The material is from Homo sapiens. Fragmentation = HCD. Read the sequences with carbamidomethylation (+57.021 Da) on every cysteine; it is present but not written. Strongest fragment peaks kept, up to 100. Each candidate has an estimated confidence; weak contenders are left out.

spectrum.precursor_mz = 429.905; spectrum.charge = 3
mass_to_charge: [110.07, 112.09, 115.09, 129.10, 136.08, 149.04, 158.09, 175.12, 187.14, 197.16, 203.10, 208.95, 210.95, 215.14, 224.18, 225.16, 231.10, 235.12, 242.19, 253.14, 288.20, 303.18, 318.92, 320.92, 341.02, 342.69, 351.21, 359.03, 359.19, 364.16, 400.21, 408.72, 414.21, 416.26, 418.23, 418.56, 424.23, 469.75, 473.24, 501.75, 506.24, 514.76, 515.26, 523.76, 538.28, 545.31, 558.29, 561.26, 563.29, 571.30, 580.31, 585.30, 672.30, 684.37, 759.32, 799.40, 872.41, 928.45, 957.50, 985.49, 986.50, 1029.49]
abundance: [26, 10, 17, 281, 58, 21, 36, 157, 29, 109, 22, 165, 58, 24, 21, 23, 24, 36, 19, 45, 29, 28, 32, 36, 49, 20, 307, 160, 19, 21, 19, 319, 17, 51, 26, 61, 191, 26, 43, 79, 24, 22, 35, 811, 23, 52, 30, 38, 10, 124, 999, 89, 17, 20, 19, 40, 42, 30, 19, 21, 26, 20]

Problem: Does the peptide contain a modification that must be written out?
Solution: None.

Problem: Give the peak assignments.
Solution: 175.12 [y1 +R] | 288.20 [y2 +I] | 416.26 [y3 +Q] | 545.31 [y4 +E] | 351.21 [y5^2 +R] | 408.72 [y6^2 +D] | 473.24 [y7^2 +E] | 523.76 [y8^2 +T] | 580.31 [y9^2 +L] | 242.19 [b2 +KL] | 158.09 [y1-NH3] | 684.37 [y5-NH3] | 342.69 [y5-NH3^2] | 799.40 [y6-NH3] | 400.21 [y6-NH3^2] | 928.45 [y7-NH3] | 1029.49 [y8-NH3] | 514.76 [y8-H2O^2] | 515.26 [y8-NH3^2] | 571.30 [y9-H2O^2] | 224.18 [b2-H2O] | 225.16 [b2-NH3] | 424.23 [p-NH3^3] | 187.14 [int(LT-CO)] | 203.10 [int(TE-CO)] | 215.14 [int(LT)] | 231.10 [int(TE)] | 414.21 [int(REQ)] | 112.09 [imm(R-NH3)]

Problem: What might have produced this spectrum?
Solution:
1. KLTEDREQIR (0.99)